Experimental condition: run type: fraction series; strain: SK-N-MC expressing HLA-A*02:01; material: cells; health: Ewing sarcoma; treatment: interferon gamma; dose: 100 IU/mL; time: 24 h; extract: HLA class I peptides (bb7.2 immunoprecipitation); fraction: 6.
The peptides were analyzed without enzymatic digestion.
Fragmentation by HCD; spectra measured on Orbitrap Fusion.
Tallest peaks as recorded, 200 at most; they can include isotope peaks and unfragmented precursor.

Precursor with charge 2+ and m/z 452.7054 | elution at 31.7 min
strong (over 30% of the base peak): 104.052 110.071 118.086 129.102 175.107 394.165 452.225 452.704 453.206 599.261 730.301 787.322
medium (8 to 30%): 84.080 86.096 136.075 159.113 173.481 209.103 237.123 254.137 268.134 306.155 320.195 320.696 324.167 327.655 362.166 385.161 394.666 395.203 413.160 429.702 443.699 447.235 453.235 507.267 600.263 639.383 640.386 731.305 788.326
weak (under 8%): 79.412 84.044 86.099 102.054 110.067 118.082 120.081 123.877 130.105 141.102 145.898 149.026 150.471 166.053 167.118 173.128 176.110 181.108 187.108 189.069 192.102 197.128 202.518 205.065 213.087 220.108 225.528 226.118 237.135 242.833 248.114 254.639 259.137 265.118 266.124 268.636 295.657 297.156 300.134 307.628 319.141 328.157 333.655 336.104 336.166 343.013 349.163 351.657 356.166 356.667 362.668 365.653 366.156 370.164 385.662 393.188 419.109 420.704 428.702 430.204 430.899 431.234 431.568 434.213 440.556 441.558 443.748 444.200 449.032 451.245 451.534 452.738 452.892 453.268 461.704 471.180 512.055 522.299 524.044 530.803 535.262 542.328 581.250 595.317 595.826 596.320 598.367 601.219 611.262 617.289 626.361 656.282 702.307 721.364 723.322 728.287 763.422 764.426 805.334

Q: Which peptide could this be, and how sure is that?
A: SVHAGM[+15.9949]MGV, probability 95%

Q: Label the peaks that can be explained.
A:
| m/z | ion |
|---|---|
| 104.052 | imm M |
| 110.071 | imm H |
| 118.086 | y1 |
| 159.113 | a2 |
| 175.107 | y2 |
| 176.110 | y2 13C |
| 181.108 | internal-HA-CO |
| 187.108 | b2 |
| 189.069 | internal-MG |
| 205.065 | internal-GM[+15.9949] |
| 209.103 | internal-HA |
| 237.135 | internal-VH |
| 266.124 | internal-HAG |
| 300.134 | b6++ |
| 306.155 | b3-H2O |
| 324.167 | b3 |
| 336.104 | internal-GM[+15.9949]M |
| 365.653 | b7++ |
| 366.156 | b7++ 13C |
| 385.161 | b8-H2O++ |
| 385.662 | b8-H2O++ 13C |
| 394.165 | b8++ |
| 394.666 | b8++ 13C |
| 395.203 | b4 |
| 413.160 | internal-HAGM[+15.9949] |
| 420.704 | parent-CH4SO++ |
| 434.213 | b5-H2O |
| 443.699 | parent-H2O++ |
| 444.200 | parent-H2O++ 13C |
| 452.704 | parent++ |
| 453.206 | parent++ 13C |
| 535.262 | b6-CH4SO |
| 599.261 | b6 |
| 600.263 | b6 13C |
| 702.307 | a7 |
| 723.322 | b8-CH4SO |
| 730.301 | b7 |
| 731.305 | b7 13C |
| 787.322 | b8 |
| 788.326 | b8 13C |

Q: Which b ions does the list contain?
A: b2, b3, b4, b6, b7 and b8.

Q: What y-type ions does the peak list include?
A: y1 and y2.

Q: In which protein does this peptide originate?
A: Transcription factor COE1 (EBF1, Q9UH73), residues 428 to 436.

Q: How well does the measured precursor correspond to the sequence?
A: Theory gives m/z 452.7044; the error is then +2.2 ppm.